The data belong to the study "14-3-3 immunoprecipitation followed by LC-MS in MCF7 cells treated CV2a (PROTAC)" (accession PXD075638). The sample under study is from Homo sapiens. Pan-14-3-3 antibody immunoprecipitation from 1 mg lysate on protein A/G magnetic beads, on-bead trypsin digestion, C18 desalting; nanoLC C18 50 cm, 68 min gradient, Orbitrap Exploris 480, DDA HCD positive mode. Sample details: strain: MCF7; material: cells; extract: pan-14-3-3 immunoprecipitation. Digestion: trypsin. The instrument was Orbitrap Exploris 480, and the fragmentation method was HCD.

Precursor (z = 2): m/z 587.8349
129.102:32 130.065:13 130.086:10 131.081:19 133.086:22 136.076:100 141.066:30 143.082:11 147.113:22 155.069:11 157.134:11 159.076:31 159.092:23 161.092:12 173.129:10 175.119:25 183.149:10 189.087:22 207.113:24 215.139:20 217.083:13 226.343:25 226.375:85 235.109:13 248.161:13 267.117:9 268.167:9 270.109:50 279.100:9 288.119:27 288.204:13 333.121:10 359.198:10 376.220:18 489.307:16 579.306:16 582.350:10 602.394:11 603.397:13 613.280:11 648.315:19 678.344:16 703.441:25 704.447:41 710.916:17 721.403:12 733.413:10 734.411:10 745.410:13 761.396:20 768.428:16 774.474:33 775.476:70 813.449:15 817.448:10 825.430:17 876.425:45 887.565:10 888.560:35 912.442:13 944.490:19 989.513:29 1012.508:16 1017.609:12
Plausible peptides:
1. ASELATLIQTK (0.90)
PTMs: none
Molecular formula: C51H91N13O18
Monoisotopic mass: 1173.6605 Da
Matched intensity: 26%
Cleavages seen: 9 of 10
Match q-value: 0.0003
From protein: Supervillin (SVIL, O95425)
Residues: 1496-1506
Residues whose order the peaks leave open: A1-S2
Interpreted peaks:
m/z 129.102: y1-H2O
m/z 130.086: y1-NH3
m/z 131.081: a2
m/z 141.066: b2-H2O
m/z 147.113: y1
m/z 159.076: b2
m/z 248.161: y2
m/z 270.109: b3-H2O
m/z 288.119: b3
m/z 359.198: y3-NH3
m/z 376.220: y3
m/z 489.307: y4
m/z 602.394: y5
m/z 703.441: y6
m/z 774.474: y7
m/z 887.565: y8